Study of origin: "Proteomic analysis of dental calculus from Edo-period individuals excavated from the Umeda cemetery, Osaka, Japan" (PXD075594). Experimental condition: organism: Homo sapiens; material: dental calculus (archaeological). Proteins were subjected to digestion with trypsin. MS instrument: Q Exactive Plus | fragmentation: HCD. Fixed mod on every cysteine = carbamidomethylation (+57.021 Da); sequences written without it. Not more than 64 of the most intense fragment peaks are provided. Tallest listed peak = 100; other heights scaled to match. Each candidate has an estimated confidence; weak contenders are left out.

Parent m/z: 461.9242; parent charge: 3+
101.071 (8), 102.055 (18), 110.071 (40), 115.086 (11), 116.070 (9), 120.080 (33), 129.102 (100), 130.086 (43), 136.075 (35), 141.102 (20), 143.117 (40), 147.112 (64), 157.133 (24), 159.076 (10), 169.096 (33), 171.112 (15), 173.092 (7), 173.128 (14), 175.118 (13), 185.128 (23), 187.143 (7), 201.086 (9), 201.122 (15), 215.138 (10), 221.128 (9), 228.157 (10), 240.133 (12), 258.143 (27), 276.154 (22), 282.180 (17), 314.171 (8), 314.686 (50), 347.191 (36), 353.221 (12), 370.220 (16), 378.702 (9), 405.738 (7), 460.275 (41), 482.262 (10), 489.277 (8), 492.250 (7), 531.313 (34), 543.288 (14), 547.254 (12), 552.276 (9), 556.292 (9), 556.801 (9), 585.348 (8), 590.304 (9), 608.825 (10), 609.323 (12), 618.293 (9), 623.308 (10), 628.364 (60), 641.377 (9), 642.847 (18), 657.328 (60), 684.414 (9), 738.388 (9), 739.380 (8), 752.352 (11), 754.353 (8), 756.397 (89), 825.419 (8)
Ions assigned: 102.055 [Imm-E]; 129.102 [y1-H2O]; 130.086 [y1-NH3]; 147.112 [y1]; 258.143 [y2-H2O]; 276.154 [y2]; 282.180 [int PAL]; 314.171 [int LAE]; 314.686 [y6(2+)]; 347.191 [y3]; 370.220 [b3]; 378.702 [b7(2+)]; 460.275 [y4]; 482.262 [int PALAE]; 531.313 [y5]; 628.364 [y6]; 641.377 [b6]; 642.847 [y12(2+)]; 738.388 [b7-H2O]; 756.397 [b7]
Candidates, best first:
1. VNRLTGDPALAEK | very strong, 99%
Modified residues: none | Elemental formula: C59H102N18O20 | Calculated mass: 1382.7518 Da | Precursor error: -0.7 ppm | Share of listed intensity explained: 51% | Bonds covered: 9 of 12 | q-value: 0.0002 | Stretches of unproven order: N2-R3, L4-G6